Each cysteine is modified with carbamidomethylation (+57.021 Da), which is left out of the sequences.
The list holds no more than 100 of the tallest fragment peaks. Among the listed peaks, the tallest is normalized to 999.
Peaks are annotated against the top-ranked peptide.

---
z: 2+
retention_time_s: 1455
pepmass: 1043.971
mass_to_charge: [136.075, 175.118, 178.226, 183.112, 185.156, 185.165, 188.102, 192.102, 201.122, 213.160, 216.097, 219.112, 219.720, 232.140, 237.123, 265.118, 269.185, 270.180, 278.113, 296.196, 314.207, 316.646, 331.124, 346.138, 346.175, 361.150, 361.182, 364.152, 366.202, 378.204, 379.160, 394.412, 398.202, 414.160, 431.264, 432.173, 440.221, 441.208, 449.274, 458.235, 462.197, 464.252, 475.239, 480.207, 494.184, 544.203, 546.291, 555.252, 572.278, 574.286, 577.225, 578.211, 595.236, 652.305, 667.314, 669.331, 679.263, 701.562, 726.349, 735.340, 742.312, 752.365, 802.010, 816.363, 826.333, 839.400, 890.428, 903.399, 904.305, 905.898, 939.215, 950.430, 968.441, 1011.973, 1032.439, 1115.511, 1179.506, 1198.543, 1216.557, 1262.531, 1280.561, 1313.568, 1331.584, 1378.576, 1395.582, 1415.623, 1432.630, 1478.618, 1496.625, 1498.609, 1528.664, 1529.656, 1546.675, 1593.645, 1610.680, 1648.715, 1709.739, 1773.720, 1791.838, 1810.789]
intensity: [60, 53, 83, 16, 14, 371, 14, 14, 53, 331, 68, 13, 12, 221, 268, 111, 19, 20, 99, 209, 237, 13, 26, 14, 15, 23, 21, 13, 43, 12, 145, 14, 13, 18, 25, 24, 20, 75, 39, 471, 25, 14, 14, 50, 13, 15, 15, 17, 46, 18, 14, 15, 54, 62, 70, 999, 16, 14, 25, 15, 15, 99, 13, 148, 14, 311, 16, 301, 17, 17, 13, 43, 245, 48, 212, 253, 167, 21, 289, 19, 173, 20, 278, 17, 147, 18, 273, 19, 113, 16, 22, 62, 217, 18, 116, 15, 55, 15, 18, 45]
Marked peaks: 175.118 = y1 +R, 232.140 = y2 +G, 361.182 = y3 +E, 458.235 = y4 +P, 572.278 = y5 +N, 669.331 = y6 +P, 816.363 = y7 +M(+15.99), 903.399 = y8 +S, 1032.439 = y9 +E, 1179.506 = y10 +F, 1280.561 = y11 +T, 1395.582 = y12 +D, 1496.625 = y13 +T, 1610.680 = y14 +N, 1773.720 = y15 +Y, 213.160 = b2 +LV, 314.207 = b3 +T, 440.221 = y4-H2O, 441.208 = y4-NH3, 555.252 = y5-NH3, 652.305 = y6-NH3, 752.365 = y7-CH4SO, 839.400 = y8-CH4SO, 968.441 = y9-CH4SO, 1115.511 = y10-CH4SO, 1216.557 = y11-CH4SO, 1331.584 = y12-CH4SO, 1432.630 = y13-CH4SO, 1478.618 = y13-H2O, 1546.675 = y14-CH4SO, 1593.645 = y14-NH3, 1810.789 = y16-CH4SO, 296.196 = b3-H2O, 574.286 = b5-NH3, 890.428 = b8-H2O, 1709.739 = b15-NH3, 185.165 = a2, 1011.973 = prec-CH4SO^2, 183.112 = VT-H2O internal, 188.102 = NT-CO internal, 201.122 = VT internal, 216.097 = NT internal, 237.123 = TY-CO internal, 265.118 = TY internal, 278.113 = YN internal, 331.124 = NTD internal, 346.138 = DTF-H2O internal, 361.150 = TYN-H2O internal, 364.152 = DTF internal, 379.160 = TYN internal, 432.173 = NTDT internal, 480.207 = TYNT internal, 494.184 = YNTD internal, 136.075 = immonium Y
Assignment: LVTYNTDTFESM(+15.99)PNPEGR [99%]
Mods: oxidation on M12
Elemental formula: C89H135N23O33S
Cleavages seen: 16 of 17
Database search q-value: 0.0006
Organism: Homo sapiens
Peptide ends: one end was not made by the enzyme

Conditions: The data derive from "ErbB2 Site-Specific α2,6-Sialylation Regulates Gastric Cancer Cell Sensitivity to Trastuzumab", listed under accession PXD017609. Species sampled: Homo sapiens. ErbB2 immunoprecipitation, SDS-PAGE, ~185 kDa band excised, reduced, alkylated, in-gel trypsin digestion; nanoLC C18 on Orbitrap Fusion Lumos, top-10 DDA with HexNAc oxonium ion (m/z 204.087) triggered stepped HCD and CID. Recorded for this sample: material: ErbB2 immunoprecipitate, gel band. The protease used was trypsin. Ions fragmented via HCD.